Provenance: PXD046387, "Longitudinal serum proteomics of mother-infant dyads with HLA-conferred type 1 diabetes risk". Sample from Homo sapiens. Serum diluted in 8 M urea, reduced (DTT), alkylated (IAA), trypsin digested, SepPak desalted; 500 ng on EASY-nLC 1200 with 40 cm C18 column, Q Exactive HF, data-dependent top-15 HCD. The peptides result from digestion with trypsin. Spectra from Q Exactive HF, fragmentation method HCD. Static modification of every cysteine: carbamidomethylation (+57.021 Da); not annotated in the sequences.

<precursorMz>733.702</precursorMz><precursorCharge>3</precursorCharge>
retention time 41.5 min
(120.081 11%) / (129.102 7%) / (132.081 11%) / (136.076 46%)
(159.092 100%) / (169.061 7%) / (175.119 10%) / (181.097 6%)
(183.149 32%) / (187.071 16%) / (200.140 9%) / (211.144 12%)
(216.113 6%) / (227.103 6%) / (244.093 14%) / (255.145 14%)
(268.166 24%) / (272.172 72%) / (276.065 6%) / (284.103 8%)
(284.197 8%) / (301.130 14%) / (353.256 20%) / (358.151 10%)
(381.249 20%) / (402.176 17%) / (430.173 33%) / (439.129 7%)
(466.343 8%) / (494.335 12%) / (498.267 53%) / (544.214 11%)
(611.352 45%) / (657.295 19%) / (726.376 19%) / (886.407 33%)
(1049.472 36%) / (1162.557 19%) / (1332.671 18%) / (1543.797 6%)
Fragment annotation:
y1: 175.119
y2: 272.172
y4: 498.267
y5: 611.352
y6: 726.376
y7: 886.407
y8: 1049.472
y9: 1162.557
y11: 1332.671
b2: 187.071
b3: 244.093
b4: 430.173
b5: 544.214
b6: 657.295
y2-NH3: 255.145
b2-H2O: 169.061
a4: 402.176
internal IP-CO: 183.149
internal IP: 211.144
internal PE: 227.103
internal PIG: 268.166
internal CD: 276.065
internal IGL: 284.197
internal WN: 301.130
internal GWN: 358.151
internal IPIG: 381.249
internal YCD: 439.129
internal PIGLL: 494.335
Imm-Y: 136.076
Imm-W: 159.092
Candidate peptides:
* [+27.9949]-SAGWNIPIGLLYCDLPEPR	likely
* S[+27.9949]AGWNIPIGLLYCDLPEPR	long shot
The peaks do not settle the modification site.
Organism: Homo sapiens | Neutral mass: 2198.084 Da